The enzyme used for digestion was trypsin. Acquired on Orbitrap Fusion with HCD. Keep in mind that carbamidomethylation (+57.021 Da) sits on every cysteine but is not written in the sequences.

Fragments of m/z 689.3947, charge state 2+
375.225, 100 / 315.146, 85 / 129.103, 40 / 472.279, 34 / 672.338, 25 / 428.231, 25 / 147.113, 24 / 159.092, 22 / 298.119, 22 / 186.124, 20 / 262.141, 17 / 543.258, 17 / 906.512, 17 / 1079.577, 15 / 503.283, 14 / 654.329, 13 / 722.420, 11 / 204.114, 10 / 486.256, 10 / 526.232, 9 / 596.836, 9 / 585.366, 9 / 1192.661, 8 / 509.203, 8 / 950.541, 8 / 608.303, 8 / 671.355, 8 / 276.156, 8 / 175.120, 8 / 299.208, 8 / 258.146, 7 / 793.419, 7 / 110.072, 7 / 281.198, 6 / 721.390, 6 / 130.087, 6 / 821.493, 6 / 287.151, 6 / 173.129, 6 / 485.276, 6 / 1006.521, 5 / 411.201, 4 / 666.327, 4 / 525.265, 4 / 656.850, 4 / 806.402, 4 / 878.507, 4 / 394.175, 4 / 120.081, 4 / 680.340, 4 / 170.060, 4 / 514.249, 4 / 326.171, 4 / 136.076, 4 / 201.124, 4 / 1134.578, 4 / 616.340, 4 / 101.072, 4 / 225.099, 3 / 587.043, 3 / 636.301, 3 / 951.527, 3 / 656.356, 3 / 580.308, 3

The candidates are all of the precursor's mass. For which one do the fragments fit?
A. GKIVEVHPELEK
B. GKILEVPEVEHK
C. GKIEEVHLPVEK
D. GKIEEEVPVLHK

C, namely GKIEEVHLPVEK. b and y ions matched to peaks: 8 for A, 7 for B, 17 for C and 9 for D.

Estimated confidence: firm
Identified fragments: 110.072 [H immonium] | 129.103 [y1-H2O] | 130.087 [y1-NH3] | 147.113 [y1] | 186.124 [b2] | 258.146 [y2-H2O] | 276.156 [y2] | 281.198 [b3-H2O] | 299.208 [b3] | 326.171 [int. PVE] | 375.225 [y3] | 472.279 [y4] | 585.366 [y5] | 596.836 [y10(2+)] | 616.340 [b11(2+)] | 656.356 [b6] | 722.420 [y6] | 793.419 [b7] | 821.493 [y7] | 878.507 [a8] | 906.512 [b8] | 950.541 [y8] | 1079.577 [y9] | 1192.661 [y10]